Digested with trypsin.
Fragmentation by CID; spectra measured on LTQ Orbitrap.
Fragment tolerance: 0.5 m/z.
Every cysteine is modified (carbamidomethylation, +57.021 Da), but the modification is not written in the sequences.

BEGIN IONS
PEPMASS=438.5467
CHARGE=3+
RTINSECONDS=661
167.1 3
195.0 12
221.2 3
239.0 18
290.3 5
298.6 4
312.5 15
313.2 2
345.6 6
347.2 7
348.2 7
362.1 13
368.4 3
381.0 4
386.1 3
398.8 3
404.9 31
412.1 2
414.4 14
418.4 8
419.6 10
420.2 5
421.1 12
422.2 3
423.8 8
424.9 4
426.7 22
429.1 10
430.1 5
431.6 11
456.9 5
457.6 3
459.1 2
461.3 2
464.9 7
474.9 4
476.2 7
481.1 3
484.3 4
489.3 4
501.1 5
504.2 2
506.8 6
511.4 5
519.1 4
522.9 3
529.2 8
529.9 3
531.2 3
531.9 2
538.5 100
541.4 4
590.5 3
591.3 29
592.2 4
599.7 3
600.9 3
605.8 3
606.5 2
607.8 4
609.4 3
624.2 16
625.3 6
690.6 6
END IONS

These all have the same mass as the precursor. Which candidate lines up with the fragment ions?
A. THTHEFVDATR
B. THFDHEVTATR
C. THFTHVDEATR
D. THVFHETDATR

Chosen: C (THFTHVDEATR).

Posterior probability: 0.99
Marked peaks: y3 at 347.2, y4 at 476.2, y5 at 591.3, y7²⁺ at 414.4, y9²⁺ at 538.5, y10³⁺ at 404.9, b2 at 239.0, b3 at 386.1, b5 at 624.2, b5²⁺ at 312.5, b6²⁺ at 362.1, b7²⁺ at 419.6, y9-H2O²⁺ at 529.2, y5 isotope at 592.2, b5 isotope at 625.3